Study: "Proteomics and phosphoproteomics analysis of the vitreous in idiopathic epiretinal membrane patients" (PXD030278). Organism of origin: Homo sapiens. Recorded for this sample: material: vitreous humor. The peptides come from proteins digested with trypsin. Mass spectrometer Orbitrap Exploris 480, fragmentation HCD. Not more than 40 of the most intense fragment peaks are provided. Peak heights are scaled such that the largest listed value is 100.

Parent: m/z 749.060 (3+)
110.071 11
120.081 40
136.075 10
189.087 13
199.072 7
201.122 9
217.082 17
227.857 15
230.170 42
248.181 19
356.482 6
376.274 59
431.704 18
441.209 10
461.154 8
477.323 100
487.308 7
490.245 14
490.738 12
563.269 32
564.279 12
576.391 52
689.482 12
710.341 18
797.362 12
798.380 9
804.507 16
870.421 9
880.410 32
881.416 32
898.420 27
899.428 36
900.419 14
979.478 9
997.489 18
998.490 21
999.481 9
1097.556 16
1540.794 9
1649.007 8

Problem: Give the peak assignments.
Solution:
  376.274 y1 +K[TMT6plex]
  477.323 y2 +T
  576.391 y3 +V
  689.482 y4 +L
  804.507 y5 +D
  563.269 b3 +[TMT6plex]-SMD
  710.341 b4 +F
  797.362 b5 +S
  898.420 b6 +T
  997.489 b7 +V
  880.410 b6-H2O
  979.478 b7-H2O
  870.421 a6
  189.087 internal-ST
  199.072 internal-SE-H2O
  201.122 internal-TV
  217.082 internal-SE
  461.154 internal-SEED
  120.081 imm(F)
  230.170 whole tag
  881.416 b6-H2O M+1
  998.490 b7 M+1

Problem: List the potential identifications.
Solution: [TMT6plex]-SMDFSTVVSEEDLVTK[TMT6plex]
ID confidence: near certain
Close rivals: -

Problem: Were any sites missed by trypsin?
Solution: No missed cleavages.